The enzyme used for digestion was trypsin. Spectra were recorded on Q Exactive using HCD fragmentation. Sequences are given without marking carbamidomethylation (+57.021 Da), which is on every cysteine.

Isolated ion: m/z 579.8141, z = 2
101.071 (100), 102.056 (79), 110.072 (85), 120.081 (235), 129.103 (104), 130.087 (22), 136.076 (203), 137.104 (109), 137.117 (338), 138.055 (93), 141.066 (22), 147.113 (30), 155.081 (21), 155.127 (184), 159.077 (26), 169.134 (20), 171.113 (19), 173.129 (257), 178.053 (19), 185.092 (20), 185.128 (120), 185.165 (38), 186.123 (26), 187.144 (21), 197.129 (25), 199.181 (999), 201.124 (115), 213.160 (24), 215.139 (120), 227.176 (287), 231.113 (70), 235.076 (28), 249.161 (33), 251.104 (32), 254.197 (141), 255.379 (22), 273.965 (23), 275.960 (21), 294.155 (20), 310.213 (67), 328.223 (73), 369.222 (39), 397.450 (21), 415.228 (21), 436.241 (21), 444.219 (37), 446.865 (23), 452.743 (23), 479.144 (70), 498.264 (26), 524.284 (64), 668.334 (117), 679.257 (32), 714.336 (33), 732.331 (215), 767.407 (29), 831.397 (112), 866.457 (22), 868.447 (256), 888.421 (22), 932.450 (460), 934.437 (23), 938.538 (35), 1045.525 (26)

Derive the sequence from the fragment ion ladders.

Converting the precursor at m/z 579.8141 (2+) to neutral mass gives 1157.614 Da.

y series, read from the C-terminus, starting from water plus a proton (19.018):
y1 155.127: +136.109 = K(+8.01)
y2 254.197: +99.070 = V
y3 369.222: +115.025 = D
y4 498.264: +129.042 = E
y6 732.331: +234.067 = a gap that fits M(+15.99) + S (order open)
y7 831.397: +99.066 = V
y8 932.450: +101.053 = T
y9 1045.525: +113.075 = L/I
Intact peptide (MH+) less the final y ion: 113.10 = L/I

b-ion series, N-terminus onward, starting at 1.007 (a proton):
b2 227.176: +226.169 = a mass that would fit L/I + L/I
b3 328.223: +101.047 = T

Putting the steps together: LLTV{234.067}EDVK(+8). This is not a full sequence. Each L may be isoleucine.

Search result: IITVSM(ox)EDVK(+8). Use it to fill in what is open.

234.067: SM(ox), 234.067 by calculation
The whole peptide comes to 1157.609 Da, against 1157.614 measured.

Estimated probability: 0.99
Fragment matches:
155.127: y1
254.197: y2
369.222: y3
498.264: y4
732.331: y6
831.397: y7
932.450: y8
1045.525: y9
227.176: b2
328.223: b3
137.117: y1-H2O
668.334: y6-CH4SO
868.447: y8-CH4SO
310.213: b3-H2O
199.181: a2
173.129: int. TV-CO
187.144: int. IT-CO
197.129: int. IT-H2O
201.124: int. TV
215.139: int. IT
235.076: int. SM(ox)
479.144: int. SM(ox)ED
102.056: Imm-E